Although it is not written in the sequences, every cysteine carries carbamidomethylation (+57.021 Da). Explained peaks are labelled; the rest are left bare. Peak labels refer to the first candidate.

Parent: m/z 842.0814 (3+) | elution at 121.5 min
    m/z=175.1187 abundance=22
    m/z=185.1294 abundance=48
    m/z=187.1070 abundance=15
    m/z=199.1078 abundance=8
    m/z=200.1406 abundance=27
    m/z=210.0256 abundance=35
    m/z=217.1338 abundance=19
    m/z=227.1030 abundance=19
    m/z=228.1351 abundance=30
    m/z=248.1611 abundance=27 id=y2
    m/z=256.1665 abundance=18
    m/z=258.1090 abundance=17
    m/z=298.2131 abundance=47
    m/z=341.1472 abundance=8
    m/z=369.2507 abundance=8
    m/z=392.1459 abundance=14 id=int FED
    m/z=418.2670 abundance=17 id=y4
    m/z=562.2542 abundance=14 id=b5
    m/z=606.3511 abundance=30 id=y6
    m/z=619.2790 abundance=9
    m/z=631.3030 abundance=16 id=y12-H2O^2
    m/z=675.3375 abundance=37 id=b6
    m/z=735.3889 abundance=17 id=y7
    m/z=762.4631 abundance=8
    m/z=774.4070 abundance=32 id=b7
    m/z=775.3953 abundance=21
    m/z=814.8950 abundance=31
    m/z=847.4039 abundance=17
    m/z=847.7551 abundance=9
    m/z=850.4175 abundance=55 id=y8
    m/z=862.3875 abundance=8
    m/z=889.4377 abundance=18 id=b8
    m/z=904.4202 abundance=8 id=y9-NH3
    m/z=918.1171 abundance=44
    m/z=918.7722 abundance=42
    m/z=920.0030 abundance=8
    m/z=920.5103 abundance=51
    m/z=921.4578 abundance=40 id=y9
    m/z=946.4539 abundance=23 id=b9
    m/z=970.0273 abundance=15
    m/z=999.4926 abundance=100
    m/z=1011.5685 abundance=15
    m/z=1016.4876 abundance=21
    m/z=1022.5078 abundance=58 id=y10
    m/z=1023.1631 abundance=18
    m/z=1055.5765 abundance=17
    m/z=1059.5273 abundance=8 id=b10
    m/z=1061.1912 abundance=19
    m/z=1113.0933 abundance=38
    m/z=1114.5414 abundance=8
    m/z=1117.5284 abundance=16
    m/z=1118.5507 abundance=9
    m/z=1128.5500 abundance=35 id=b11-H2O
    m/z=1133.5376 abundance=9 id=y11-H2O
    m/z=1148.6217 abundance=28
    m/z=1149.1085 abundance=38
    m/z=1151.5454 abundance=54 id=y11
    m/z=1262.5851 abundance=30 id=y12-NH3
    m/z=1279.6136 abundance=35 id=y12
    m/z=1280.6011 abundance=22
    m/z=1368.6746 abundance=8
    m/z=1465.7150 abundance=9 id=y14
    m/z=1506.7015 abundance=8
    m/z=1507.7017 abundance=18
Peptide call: VAFEDLVDGISVQETADESTGITK, probability 99%
Monoisotopic mass: 2523.2228 Da
Precursor mass error: -0.2 ppm
Cleavages seen: 15 of 23
Precursor neutral mass: 2523.222 Da
Residues whose order the peaks leave open: V1-D5, S11-V12, S19-T20, G21-I22, T23-K24

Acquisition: Protease: trypsin. What were the spectra measured on? Q Exactive.